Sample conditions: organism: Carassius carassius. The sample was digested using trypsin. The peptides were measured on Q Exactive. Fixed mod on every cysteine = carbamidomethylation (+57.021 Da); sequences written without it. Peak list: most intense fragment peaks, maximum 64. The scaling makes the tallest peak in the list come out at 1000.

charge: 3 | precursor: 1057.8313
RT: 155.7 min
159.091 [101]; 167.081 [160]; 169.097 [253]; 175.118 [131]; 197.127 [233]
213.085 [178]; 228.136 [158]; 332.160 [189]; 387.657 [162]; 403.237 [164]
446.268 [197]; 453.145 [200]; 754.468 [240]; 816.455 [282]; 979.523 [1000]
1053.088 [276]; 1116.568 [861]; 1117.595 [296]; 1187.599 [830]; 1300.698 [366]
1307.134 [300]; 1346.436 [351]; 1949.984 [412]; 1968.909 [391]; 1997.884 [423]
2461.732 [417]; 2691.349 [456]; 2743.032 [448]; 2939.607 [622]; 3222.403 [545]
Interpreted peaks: y1 +R (175.118) | y7 (816.455) | y8 +Y (979.523) | y9 +H (1116.568) | y10 +A (1187.599) | y11 +I (1300.698) | b2 +VP (197.127) | int. PAY (332.160)
Match: VPAYQGDDGFCLFESNAIAHYLSNDVLR
Posterior probability: 90%
Monoisotopic mass: 3170.4767 Da | Precursor mass error: -1.5 ppm | Bonds covered: 7 of 27 | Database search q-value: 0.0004 | Measured neutral mass: 3170.472 Da | Residues whose order the peaks leave open: V1-P2, A3-A17, L22-L27